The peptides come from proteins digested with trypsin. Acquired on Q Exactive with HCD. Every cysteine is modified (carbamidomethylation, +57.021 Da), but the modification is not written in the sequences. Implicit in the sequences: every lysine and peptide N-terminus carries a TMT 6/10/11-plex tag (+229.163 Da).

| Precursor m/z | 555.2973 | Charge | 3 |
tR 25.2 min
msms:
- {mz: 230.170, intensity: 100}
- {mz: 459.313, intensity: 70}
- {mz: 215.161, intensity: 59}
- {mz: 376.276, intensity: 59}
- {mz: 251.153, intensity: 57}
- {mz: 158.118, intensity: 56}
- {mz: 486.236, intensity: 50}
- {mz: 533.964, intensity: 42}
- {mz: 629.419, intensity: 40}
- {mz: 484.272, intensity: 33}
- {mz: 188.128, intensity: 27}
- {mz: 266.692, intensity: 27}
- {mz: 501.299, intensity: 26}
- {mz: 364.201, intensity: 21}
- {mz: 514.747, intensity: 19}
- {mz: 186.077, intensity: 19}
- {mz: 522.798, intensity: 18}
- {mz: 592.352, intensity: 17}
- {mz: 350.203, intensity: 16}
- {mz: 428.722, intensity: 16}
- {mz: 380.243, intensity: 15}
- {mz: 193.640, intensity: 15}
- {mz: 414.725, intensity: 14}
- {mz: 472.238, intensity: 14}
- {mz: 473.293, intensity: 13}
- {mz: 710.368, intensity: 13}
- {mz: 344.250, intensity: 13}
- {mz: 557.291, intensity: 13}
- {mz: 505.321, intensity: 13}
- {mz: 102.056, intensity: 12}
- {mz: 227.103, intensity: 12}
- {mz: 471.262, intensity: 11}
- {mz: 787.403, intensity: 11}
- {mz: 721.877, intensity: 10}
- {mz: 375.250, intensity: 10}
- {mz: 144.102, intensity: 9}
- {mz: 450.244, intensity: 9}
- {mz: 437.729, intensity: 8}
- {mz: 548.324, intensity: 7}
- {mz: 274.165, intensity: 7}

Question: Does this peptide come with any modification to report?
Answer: Yes. The peptide carries the following: oxidation on M9.

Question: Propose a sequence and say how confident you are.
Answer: RDPEEDGLM[+15.9949]K (firm)

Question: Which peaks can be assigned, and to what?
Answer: 230.170 = cleaved tag, 459.313 = y2-CH4SO, 376.276 = y1, 251.153 = b2++, 486.236 = b6++, 533.964 = precursor-CH4SO+++, 629.419 = y4-CH4SO, 484.272 = b2-NH3, 501.299 = b2, 364.201 = b4++, 514.747 = b7++, 428.722 = b5++, 193.640 = b1++, 710.368 = b4-NH3, 102.056 = imm. E